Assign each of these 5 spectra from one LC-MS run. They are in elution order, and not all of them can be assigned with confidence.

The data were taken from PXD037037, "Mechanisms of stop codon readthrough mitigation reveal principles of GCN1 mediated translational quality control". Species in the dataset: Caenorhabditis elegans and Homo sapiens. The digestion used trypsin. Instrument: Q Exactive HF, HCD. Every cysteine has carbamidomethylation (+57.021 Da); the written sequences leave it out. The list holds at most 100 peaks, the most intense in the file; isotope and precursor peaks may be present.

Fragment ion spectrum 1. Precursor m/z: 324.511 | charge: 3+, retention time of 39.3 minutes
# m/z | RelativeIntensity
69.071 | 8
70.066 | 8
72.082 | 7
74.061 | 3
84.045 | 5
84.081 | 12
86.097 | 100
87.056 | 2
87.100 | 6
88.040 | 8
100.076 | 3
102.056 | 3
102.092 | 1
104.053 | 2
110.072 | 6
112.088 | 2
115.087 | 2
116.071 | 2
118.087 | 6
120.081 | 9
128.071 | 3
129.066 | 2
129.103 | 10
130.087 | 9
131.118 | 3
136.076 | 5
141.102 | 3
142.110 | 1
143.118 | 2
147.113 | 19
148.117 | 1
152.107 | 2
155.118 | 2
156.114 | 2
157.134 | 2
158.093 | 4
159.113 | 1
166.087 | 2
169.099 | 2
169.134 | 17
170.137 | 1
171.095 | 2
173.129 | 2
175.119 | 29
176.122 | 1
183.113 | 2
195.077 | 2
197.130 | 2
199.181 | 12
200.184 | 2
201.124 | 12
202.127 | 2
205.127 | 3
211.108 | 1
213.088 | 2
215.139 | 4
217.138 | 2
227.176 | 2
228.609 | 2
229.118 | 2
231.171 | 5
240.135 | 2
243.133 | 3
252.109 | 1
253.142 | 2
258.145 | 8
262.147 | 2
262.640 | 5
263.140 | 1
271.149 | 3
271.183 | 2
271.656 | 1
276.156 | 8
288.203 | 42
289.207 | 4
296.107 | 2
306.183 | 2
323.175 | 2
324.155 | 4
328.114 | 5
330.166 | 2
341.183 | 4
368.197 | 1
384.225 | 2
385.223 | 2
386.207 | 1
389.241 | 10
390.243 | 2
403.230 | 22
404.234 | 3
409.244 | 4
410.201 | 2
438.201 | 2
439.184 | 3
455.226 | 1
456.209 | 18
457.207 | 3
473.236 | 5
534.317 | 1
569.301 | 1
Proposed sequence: (pyro)-QVTGSLDIR
Estimated probability: 60%
Other contenders: another sequence or form (40%)
Precursor neutral mass: 970.511 Da
Peak labels:
| m/z | ion |
|---|---|
| 86.097 | imm L/I |
| 288.203 | y2+ |
| 175.119 | y1+ |
| 403.230 | y3+ |
| 456.209 | b5+ |
| 201.124 | internal VT |
| 88.040 | imm D |
| 258.145 | internal VTG |
| 72.082 | imm V |
| 87.100 | imm L/I 13C |
| 84.045 | a1+ |
| 158.093 | y1-NH3+ |
| 289.207 | y2+ 13C |
| 439.184 | b5-NH3+ |
| 74.061 | imm T |
| 404.234 | y3+ 13C |
| 385.223 | y3-H2O+ |
| 229.118 | internal LD |
| 112.088 | imm R-NH3 |
| 240.135 | internal VTG-H2O |
| 438.201 | b5-H2O+ |
| 183.113 | a2+ |
| 202.127 | internal VT 13C |
| 173.129 | internal VT-CO |
| 176.122 | y1+ 13C |
| 386.207 | y3-NH3+ |
| 211.108 | b2+ |

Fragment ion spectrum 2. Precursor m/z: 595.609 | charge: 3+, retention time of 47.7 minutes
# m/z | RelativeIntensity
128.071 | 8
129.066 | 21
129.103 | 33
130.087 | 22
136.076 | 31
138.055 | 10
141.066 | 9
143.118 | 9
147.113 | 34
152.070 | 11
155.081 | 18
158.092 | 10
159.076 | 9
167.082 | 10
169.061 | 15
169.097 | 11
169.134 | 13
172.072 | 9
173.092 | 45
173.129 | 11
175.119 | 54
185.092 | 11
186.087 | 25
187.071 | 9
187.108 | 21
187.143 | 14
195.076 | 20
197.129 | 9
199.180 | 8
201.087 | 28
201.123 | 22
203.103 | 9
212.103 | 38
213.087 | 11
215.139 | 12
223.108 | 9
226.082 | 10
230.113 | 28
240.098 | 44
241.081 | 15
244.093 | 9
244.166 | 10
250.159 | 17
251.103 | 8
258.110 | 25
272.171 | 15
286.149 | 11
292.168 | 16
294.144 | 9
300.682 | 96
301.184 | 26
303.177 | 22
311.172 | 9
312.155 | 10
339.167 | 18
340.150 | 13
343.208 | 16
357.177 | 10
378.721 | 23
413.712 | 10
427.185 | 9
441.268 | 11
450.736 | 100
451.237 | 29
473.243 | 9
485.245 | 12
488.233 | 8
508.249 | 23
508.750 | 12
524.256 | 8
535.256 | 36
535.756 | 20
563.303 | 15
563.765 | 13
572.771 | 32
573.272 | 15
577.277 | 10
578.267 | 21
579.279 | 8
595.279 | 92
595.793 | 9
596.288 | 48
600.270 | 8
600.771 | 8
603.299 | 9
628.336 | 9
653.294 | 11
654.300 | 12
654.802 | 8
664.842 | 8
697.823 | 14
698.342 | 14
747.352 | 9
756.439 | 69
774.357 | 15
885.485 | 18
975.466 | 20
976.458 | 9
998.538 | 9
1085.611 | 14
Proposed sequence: no peptide assigned
Precursor neutral mass: 1783.805 Da

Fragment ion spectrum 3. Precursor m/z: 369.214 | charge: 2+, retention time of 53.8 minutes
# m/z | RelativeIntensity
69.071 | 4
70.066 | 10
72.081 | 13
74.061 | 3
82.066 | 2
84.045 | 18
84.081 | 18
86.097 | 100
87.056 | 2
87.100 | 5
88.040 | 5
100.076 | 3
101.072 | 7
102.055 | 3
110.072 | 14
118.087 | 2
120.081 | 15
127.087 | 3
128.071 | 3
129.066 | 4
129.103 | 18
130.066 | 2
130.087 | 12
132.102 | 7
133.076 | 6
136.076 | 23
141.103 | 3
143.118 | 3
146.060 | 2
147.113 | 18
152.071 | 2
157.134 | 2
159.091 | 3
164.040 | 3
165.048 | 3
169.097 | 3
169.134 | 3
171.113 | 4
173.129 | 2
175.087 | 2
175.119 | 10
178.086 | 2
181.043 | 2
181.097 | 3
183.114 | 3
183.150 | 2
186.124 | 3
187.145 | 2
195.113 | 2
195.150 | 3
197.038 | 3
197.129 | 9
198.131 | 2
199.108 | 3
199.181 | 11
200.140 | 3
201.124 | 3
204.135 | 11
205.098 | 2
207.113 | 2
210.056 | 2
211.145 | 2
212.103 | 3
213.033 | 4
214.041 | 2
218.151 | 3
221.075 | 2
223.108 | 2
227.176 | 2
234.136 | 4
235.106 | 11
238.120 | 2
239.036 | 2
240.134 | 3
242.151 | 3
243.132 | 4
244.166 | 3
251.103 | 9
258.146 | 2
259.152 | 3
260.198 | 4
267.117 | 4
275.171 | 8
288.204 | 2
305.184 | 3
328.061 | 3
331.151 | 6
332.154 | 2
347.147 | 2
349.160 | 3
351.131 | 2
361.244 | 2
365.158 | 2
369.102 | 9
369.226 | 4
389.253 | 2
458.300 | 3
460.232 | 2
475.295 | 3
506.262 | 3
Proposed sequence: no confident match
Precursor neutral mass: 736.413 Da

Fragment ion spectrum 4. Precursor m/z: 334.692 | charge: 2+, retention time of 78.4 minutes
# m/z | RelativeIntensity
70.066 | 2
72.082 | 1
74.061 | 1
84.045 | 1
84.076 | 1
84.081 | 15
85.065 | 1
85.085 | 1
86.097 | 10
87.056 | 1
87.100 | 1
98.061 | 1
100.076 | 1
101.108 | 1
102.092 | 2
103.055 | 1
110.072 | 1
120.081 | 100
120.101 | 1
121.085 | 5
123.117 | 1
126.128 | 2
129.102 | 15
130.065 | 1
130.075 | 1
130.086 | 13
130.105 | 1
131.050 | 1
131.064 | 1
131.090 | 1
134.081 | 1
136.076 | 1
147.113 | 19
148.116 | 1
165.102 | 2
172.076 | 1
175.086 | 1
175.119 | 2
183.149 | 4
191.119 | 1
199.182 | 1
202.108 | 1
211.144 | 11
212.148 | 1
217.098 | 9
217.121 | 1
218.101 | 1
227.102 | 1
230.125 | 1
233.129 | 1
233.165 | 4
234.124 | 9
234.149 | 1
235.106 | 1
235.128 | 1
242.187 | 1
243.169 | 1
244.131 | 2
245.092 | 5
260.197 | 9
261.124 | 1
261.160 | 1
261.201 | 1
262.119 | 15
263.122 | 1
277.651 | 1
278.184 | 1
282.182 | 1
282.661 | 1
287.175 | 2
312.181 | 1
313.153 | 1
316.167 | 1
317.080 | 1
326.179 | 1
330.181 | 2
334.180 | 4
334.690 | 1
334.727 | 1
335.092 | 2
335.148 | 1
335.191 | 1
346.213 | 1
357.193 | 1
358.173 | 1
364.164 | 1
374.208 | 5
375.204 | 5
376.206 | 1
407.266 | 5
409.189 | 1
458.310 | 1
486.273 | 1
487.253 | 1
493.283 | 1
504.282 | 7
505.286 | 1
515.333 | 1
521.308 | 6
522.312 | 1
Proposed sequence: unassigned
Precursor neutral mass: 667.369 Da

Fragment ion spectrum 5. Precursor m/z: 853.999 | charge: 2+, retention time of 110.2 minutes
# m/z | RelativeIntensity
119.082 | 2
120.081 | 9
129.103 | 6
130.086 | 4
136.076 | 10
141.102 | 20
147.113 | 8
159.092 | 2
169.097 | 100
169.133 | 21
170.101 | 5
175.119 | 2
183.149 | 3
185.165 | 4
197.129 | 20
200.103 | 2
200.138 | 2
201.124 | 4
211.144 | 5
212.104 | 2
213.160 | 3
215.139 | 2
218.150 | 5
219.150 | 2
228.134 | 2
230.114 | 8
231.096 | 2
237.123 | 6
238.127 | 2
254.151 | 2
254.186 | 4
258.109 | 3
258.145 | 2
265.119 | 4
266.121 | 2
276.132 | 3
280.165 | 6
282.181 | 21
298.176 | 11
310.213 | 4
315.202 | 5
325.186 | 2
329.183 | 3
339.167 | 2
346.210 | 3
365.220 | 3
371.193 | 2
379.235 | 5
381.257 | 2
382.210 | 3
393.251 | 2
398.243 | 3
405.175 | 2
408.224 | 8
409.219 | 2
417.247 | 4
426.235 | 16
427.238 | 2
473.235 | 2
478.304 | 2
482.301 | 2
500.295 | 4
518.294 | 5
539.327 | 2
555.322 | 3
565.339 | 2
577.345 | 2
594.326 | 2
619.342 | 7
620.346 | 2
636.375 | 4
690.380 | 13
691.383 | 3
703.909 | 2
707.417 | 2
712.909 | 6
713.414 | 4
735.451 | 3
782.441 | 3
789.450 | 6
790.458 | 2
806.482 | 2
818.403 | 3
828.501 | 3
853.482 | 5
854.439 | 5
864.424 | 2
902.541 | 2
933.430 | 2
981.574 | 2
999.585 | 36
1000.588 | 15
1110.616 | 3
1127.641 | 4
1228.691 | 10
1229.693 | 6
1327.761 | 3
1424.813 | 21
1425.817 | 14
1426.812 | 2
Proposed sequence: no reliable match
Precursor neutral mass: 1705.983 Da